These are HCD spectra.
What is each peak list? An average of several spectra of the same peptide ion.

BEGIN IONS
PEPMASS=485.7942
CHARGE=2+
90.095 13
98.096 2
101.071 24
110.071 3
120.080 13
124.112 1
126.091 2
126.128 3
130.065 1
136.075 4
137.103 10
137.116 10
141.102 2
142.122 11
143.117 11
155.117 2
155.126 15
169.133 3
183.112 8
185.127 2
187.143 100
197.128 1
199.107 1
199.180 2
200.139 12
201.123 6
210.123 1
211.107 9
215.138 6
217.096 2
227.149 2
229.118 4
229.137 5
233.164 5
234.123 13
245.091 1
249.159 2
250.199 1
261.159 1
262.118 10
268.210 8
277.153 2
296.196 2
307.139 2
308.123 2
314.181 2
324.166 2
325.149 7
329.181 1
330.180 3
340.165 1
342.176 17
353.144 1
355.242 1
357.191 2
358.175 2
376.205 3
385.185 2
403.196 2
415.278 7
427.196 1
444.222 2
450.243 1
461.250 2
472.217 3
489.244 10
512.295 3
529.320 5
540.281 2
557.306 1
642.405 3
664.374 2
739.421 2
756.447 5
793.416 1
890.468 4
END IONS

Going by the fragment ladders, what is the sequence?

Precursor neutral mass is 969.574 Da (m/z 485.7942, charge state 2+).

y series | from C-terminus | start H2O + H+ (19.018):
y1 155.126: +136.108 = K(+8.01)
y2 268.210: +113.084 = L/I
y3 415.278: +147.068 = F
y4 529.320: +114.042 = N
y5 642.405: +113.085 = L/I
y6 756.447: +114.042 = N
Delta mass, final y ion to intact peptide (MH+): 214.13 = a mass that would fit L/I + T

In the b series, reading runs from the N-terminus and begins at a proton (1.007):
b2 215.138: +214.131 = a mass that would fit L/I + T
b3 329.181: +114.043 = N

What the steps support is [214.131]NLNFLK[Label:13C(6)15N(2)]; they leave the rest open. L stands for leucine or isoleucine, which have the same mass.

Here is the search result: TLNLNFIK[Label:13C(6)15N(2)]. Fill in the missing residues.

The gap of 214.131 is TL, calculated 214.132.
The whole peptide comes to 969.574 Da, against 969.574 measured.

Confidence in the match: 0.99
Matched peaks: Imm-F (120.080), y1-H2O (137.116), y1 (155.126), a2 (187.143), b2-H2O (197.128), b2 (215.138), y2-H2O (250.199), y2 (268.210), b3 (329.181), internal-NLN (342.176), y3 (415.278), internal-NLNF (489.244), y4-NH3 (512.295), y4 (529.320), y5 (642.405), y6-NH3 (739.421), y6 (756.447)